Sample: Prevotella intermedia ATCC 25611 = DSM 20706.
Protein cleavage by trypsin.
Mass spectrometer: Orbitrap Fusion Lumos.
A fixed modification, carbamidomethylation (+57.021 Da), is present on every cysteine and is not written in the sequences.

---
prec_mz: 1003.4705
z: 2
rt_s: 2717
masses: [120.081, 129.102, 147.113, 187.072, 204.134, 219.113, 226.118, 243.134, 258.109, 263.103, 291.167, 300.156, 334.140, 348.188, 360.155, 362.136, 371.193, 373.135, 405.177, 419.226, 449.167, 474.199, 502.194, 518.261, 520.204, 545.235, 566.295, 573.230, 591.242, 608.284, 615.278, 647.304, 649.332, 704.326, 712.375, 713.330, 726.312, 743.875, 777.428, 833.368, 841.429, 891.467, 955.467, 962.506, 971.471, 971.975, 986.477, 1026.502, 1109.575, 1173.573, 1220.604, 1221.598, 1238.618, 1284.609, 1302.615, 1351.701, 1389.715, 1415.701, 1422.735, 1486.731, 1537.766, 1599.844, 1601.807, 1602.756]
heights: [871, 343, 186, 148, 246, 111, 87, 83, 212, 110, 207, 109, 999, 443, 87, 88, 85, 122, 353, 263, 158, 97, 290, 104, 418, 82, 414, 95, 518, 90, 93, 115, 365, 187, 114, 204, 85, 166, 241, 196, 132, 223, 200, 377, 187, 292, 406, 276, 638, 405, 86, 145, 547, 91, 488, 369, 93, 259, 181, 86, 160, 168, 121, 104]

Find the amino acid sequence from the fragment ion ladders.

Since the precursor at m/z 1003.4705 has charge 2+, its neutral mass is 2004.926 Da.

y ions: C-terminus first, starting mass water plus a proton (19.018):
y1 147.113: +128.095 = K
y2 204.134: +57.021 = G
y3 291.167: +87.033 = S
y4 348.188: +57.021 = G
y5 419.226: +71.038 = A
y6 566.295: +147.069 = F
y7 713.330: +147.035 = M(+15.99)
y8 841.429: +128.099 = K
y9 955.467: +114.038 = N
y10 1026.502: +71.035 = A
y11 1173.573: +147.071 = F
y12 1302.615: +129.042 = E
y13 1415.701: +113.086 = L/I
y14 1486.731: +71.030 = A
Whole peptide (MH+) minus the last y ion: 519.20 = a gap of unknown composition

b series, N-terminal residue first, counted from a proton (1.007):
b? 187.072: +186.065 = a gap (could be W, or A + D, or E + G, in either order)
b? 334.140: +147.068 = F
b? 405.177: +71.037 = A
b? 520.204: +115.027 = D
b? 591.242: +71.038 = A
b? 704.326: +113.084 = L/I
b? 833.368: +129.042 = E

These steps get as far as <186.065>FADALEFANKM[Oxidation]FAGSGK, leaving the gaps open. L is written for L/I.

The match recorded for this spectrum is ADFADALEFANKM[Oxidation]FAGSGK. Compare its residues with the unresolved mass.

AD accounts for the 186.065 gap (calc. 186.064).
Total: 2004.925 Da calculated, 2004.926 Da from the precursor.

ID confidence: confident
Fragment ions: y1 at 147.113 | y2 at 204.134 | y3 at 291.167 | y4 at 348.188 | y5 at 419.226 | y6 at 566.295 | y7 at 713.330 | y8 at 841.429 | y9 at 955.467 | y10 at 1026.502 | y11 at 1173.573 | y12 at 1302.615 | y13 at 1415.701 | y14 at 1486.731 | y14^2 at 743.875 | b2 at 187.072 | b3 at 334.140 | b4 at 405.177 | b5 at 520.204 | b6 at 591.242 | b7 at 704.326 | b8 at 833.368 | b12^2 at 647.304 | y1-H2O at 129.102 | y7-CH4SO at 649.332 | y8-CH4SO at 777.428 | y9-CH4SO at 891.467 | y10-CH4SO at 962.506 | y11-CH4SO at 1109.575 | y12-CH4SO at 1238.618 | y12-H2O at 1284.609 | y13-CH4SO at 1351.701 | y14-CH4SO at 1422.735 | y15-CH4SO at 1537.766 | b5-H2O at 502.194 | b6-H2O at 573.230 | p-CH4SO^2 at 971.471 | internal FA at 219.113 | internal LE at 243.134 | internal ADA at 258.109 | internal DF at 263.103 | internal DAL at 300.156 | internal ADAL at 371.193 | internal DFAD at 449.167 | Imm-F at 120.081 | p-CH4SO^2+i at 971.975